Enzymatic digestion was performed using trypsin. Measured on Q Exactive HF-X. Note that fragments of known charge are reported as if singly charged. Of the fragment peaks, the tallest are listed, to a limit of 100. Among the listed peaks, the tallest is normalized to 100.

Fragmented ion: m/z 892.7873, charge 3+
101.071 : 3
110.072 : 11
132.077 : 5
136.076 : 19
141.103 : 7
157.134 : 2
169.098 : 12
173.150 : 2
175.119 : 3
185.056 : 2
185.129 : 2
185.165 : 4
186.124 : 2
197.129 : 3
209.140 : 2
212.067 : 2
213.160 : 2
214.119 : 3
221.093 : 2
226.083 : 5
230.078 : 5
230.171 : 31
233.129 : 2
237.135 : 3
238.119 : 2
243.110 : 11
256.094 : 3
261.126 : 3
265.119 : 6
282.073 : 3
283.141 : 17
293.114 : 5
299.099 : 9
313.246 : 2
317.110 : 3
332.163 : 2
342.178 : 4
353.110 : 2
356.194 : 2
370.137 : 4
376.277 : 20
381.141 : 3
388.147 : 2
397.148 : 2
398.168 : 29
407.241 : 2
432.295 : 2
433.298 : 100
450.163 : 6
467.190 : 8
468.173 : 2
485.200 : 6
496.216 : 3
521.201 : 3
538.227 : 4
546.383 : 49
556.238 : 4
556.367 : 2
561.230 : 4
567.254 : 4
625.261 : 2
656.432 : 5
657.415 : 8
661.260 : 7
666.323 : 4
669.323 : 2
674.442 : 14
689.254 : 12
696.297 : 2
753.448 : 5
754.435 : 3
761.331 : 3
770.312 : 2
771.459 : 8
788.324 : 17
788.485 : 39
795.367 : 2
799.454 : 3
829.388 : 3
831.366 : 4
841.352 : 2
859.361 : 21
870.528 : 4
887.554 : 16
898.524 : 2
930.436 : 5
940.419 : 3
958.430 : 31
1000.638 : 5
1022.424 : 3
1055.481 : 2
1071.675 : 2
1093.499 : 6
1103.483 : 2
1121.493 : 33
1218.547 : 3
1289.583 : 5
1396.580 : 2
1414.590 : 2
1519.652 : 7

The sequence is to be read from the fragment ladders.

With a charge of 3+, the precursor at m/z 892.7873 amounts to 2675.340 Da as a neutral molecule.

y series | from C-terminus | start H2O + H+ (19.018):
y1 376.277: +357.259 = K(+229.16)
y2 433.298: +57.021 = G
y3 546.383: +113.085 = L/I
y4 674.442: +128.059 = Q
y5 788.485: +114.043 = N
y6 887.554: +99.069 = V
y7 1000.638: +113.084 = L/I
y8 1071.675: +71.037 = A
Between the last y ion and the whole peptide (MH+): 1604.67 = a stretch of undetermined residues

b series (read from the N-terminus; start 1.007, a proton):
b2 293.114: +292.107 = possibly E + Y
b? 689.254: +396.140 = a stretch of undetermined residues
b? 788.324: +99.070 = V
b? 859.361: +71.037 = A
b? 958.430: +99.069 = V
b? 1121.493: +163.063 = Y
b? 1218.547: +97.054 = P
b? 1289.583: +71.036 = A

From b 1289.583, y 1071.675 and the neutral mass: 316.10 = a stretch of undetermined residues

These steps get as far as (292.107 Da)(396.140 Da)VAVYPA(316.10 Da)ALVNQLGK(tmt), leaving the gaps open. L = Leu or Ile.

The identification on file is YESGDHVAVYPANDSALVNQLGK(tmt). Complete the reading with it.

Gap 292.107 -> YE (292.106)
Gap 396.140 -> SGDH (396.139)
Gap 316.10 -> NDS (316.102)
Total: 2675.339 Da calculated, 2675.340 Da from the precursor.

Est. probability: 99%
Peak identities: 101.071 imm Q, 110.072 imm H, 136.076 imm Y, 141.103 internal PA-CO, 157.134 internal AL-CO, 169.098 internal PA, 185.129 internal AL, 185.165 internal LV-CO, 186.124 internal VN-CO, 209.140 internal HV-CO, 213.160 internal LV, 214.119 internal VN, 230.078 internal ND, 230.171 whole tag, 233.129 internal YP-CO, 237.135 internal HV, 243.110 internal NQ, 261.126 internal YP, 265.119 a_2, 283.141 internal PAN, 293.114 b_2, 299.099 internal NDS-H2O, 317.110 internal NDS, 332.163 internal YPA, 342.178 internal VNQ, 356.194 internal NQL, 376.277 y_1, 388.147 internal ANDS, 397.148 internal SGDH, 398.168 internal PAND, 407.241 internal HVAV, 433.298 y_2, 485.200 internal PANDS, 546.383 y_3, 556.238 internal PANDSA, 656.432 y_4-H2O, 657.415 y_4-NH3, 661.260 a_6, 674.442 y_4, 689.254 b_6, 770.312 b_7-H2O, 771.459 y_5-NH3, 788.324 b_7, 788.485 y_5, 831.366 a_8, 841.352 b_8-H2O, 859.361 b_8, 870.528 y_6-NH3, 887.554 y_6, 930.436 a_9, 940.419 b_9-H2O, 958.430 b_9, 1000.638 y_7, 1071.675 y_8, 1093.499 a_10, 1103.483 b_10-H2O, 1121.493 b_10, 1218.547 b_11, 1289.583 b_12